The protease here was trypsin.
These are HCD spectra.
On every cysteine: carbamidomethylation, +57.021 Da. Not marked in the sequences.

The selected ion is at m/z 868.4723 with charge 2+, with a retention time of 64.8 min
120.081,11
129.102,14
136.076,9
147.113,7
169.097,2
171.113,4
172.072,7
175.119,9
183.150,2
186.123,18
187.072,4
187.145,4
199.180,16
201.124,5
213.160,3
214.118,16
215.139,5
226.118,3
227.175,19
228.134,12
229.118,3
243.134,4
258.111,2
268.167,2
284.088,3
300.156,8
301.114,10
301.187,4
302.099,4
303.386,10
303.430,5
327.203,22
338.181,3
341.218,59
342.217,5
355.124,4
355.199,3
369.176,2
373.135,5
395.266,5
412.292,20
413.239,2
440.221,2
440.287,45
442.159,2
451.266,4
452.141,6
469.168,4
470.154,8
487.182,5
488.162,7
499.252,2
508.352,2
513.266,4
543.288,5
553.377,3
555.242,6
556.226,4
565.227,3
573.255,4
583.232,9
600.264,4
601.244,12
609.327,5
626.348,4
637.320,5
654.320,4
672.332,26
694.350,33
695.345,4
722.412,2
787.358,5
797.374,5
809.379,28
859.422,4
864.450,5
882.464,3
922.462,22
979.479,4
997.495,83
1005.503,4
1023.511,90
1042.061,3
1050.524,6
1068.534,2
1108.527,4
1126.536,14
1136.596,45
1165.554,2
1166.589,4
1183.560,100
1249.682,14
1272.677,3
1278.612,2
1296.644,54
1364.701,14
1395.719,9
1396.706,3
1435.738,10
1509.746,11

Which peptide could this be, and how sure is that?
IINVIGEPIDERGPVD
Assignment confidence: secure

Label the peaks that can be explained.
171.113 [IG internal], 186.123 [NV-CO internal], 187.072 [GE internal], 199.180 [a2], 201.124 [ID-CO internal], 213.160 [VI internal], 214.118 [NV internal], 227.175 [b2], 228.134 [IN internal], 229.118 [ID internal], 300.156 [IGE internal], 327.203 [INV internal], 341.218 [b3], 369.176 [y4-H2O], 412.292 [a4], 440.287 [b4], 499.252 [y9²⁺], 543.288 [y5], 654.320 [y6-H2O], 672.332 [y6], 722.412 [b7-NH3], 787.358 [y7], 979.479 [y9-H2O], 997.495 [y9], 1108.527 [y10-H2O], 1126.536 [y10], 1165.554 [y11-H2O], 1183.560 [y11], 1296.644 [y12], 1395.719 [y13], 1509.746 [y14]

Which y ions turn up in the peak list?
y5, y6, y7, y9, y10, y11, y12, y13 and y14.

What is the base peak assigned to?
The signal at m/z 1183.560 corresponds to y11, namely the last 11 residues (GEPIDERGPVD), charge 1+.